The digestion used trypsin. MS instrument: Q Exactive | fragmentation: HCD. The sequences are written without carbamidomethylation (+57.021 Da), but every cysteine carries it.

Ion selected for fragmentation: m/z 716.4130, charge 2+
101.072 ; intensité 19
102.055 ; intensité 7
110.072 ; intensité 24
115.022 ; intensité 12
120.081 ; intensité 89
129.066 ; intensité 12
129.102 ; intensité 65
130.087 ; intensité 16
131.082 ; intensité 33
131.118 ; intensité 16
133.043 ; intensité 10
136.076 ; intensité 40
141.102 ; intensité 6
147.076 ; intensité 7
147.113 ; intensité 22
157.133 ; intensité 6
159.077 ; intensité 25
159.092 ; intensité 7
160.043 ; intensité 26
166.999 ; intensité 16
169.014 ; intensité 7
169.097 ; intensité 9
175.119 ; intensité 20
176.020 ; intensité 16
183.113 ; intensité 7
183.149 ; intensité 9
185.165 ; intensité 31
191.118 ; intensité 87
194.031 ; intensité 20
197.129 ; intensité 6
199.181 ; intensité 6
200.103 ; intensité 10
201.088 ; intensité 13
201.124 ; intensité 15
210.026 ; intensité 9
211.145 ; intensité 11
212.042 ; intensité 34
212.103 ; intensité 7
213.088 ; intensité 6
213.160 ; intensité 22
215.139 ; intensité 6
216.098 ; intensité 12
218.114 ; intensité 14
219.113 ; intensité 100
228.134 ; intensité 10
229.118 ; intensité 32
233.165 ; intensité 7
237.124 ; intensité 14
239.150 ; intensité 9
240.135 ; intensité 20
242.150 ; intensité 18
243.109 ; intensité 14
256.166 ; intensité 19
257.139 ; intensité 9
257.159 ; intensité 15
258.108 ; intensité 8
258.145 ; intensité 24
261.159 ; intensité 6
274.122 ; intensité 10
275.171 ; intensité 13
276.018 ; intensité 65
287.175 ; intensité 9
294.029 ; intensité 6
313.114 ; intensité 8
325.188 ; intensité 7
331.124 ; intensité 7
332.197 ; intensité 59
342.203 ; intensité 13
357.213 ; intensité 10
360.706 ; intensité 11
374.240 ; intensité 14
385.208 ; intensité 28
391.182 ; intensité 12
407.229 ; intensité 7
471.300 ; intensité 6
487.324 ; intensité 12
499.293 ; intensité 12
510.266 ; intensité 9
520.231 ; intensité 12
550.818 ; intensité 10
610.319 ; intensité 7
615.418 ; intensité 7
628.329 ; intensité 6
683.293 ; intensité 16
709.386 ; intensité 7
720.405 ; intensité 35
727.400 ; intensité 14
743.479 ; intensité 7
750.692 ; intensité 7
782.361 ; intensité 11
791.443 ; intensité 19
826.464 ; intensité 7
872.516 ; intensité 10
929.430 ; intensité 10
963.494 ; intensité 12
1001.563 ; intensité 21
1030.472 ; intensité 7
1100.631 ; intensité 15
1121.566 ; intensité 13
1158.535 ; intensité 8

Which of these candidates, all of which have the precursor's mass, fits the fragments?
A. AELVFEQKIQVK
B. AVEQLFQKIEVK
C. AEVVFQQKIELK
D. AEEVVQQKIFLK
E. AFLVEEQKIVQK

Result: E, AFLVEEQKIVQK. Totals of matched b and y ions: 7 for A, 1 for B, 2 for C, 2 for D and 12 for E.

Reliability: high
Labelled peaks: 219.11 -> b2 | 120.08 -> imm F | 191.12 -> a2 | 129.10 -> y1-H2O | 332.20 -> b3 | 258.15 -> y2-NH3 | 147.11 -> y1 | 1001.56 -> y8 | 101.07 -> imm Q | 130.09 -> y1-NH3 | 1100.63 -> y9 | 257.16 -> y2-H2O | 374.24 -> y3 | 275.17 -> y2 | 342.20 -> internal LVE | 487.32 -> y4 | 872.52 -> y7 | 550.82 -> y9²⁺ | 357.21 -> y3-NH3 | 615.42 -> y5 | 743.48 -> y6 | 102.06 -> imm E